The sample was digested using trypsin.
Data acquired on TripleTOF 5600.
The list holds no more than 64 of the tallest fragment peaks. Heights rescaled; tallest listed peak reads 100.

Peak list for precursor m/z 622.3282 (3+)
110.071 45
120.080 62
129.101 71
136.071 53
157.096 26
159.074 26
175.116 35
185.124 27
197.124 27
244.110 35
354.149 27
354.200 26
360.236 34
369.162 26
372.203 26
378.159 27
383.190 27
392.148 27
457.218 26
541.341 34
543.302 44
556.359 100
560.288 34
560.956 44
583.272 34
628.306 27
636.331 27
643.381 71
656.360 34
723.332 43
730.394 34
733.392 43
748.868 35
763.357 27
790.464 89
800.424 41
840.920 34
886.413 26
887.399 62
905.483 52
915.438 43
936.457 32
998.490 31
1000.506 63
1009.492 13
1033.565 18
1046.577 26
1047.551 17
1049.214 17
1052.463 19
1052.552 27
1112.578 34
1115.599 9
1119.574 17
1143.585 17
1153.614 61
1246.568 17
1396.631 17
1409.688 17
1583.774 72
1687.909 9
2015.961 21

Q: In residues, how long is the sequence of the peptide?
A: It has 18 residues.

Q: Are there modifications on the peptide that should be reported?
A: The answer is no.

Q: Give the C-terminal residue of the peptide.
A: Arginine, symbol R.

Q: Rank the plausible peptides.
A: AIPSGGTQTFDFSPVKGR (prob. 0.90)

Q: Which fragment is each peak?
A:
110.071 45 unassigned
120.080 62 immonium F
129.101 71 unassigned
136.071 53 unassigned
157.096 26 unassigned
159.074 26 unassigned
175.116 35 y1
185.124 27 unassigned
197.124 27 unassigned
244.110 35 unassigned
354.149 27 unassigned
354.200 26 unassigned
360.236 34 y3
369.162 26 unassigned
372.203 26 unassigned
378.159 27 unassigned
383.190 27 unassigned
392.148 27 unassigned
457.218 26 unassigned
541.341 34 unassigned
543.302 44 unassigned
556.359 100 y5
560.288 34 unassigned
560.956 44 unassigned
583.272 34 unassigned
628.306 27 unassigned
636.331 27 unassigned
643.381 71 y6
656.360 34 unassigned
723.332 43 unassigned
730.394 34 unassigned
733.392 43 unassigned
748.868 35 y14++
763.357 27 unassigned
790.464 89 y7
800.424 41 unassigned
840.920 34 y16++
886.413 26 unassigned
887.399 62 unassigned
905.483 52 y8
915.438 43 unassigned
936.457 32 unassigned
998.490 31 unassigned
1000.506 63 unassigned
1009.492 13 unassigned
1033.565 18 unassigned
1046.577 26 unassigned
1047.551 17 unassigned
1049.214 17 unassigned
1052.463 19 unassigned
1052.552 27 y9
1112.578 34 unassigned
1115.599 9 unassigned
1119.574 17 unassigned
1143.585 17 unassigned
1153.614 61 y10
1246.568 17 unassigned
1396.631 17 unassigned
1409.688 17 unassigned
1583.774 72 y15
1687.909 9 unassigned
2015.961 21 unassigned

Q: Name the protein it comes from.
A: Fucolectin tachylectin-4 pentraxin-1 domain-containing protein (A0A8C1SNP4), residues 117 to 134 (shared; other genes: 6).